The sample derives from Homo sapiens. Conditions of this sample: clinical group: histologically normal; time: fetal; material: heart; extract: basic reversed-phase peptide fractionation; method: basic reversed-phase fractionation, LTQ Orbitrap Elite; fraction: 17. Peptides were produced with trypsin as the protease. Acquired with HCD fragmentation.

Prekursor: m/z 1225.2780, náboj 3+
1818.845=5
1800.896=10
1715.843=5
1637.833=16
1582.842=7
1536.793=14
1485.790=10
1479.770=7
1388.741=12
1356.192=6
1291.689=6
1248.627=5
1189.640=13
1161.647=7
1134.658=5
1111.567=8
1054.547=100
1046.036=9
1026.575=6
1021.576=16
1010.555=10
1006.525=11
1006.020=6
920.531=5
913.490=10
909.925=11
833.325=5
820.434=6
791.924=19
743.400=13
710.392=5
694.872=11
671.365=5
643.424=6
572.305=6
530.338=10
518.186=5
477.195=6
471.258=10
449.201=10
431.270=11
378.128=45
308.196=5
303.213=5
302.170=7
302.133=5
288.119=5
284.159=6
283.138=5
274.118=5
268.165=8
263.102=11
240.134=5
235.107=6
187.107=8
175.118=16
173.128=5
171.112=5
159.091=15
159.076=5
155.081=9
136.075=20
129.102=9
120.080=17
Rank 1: FDDVSAESITLSWNPPLYTGGC[Carbamidomethyl]QITNYIVQKR at M+1 (prob. 0.85)
Modified residues: carbamidomethylation on C22 | Calculated mass: 3671.7930 Da | Bond coverage: 18 of 31 | Order not shown by the fragments: F1-D2, S5-W13, P16-L17, G21-Q23, N26-Y27
Annotated peaks: 120.080 (immonium F); 136.075 (immonium Y); 159.076 (internal SA); 159.091 (immonium W); 175.118 (y1); 187.107 (internal VS); 235.107 (a2); 263.102 (b2); 274.118 (internal SW); 284.159 (internal SIT-H2O); 288.119 (internal SAE); 302.133 (internal DVS); 302.170 (internal SIT); 303.213 (y2); 308.196 (internal PPL); 378.128 (b3); 431.270 (y3); 449.201 (a4); 471.258 (internal PPLY); 477.195 (b4); 530.338 (y4); 572.305 (internal PPLYT); 643.424 (y5); 833.325 (b8-H2O); 920.531 (y7); 1006.020 (y17++); 1006.525 (y17++ isotope); 1021.576 (y8); 1046.036 (y18-NH3++); 1054.547 (y18++); 1111.567 (y19++); 1134.658 (y9); 1479.770 (y12); 1536.793 (y13); 1637.833 (y14); 1800.896 (y15)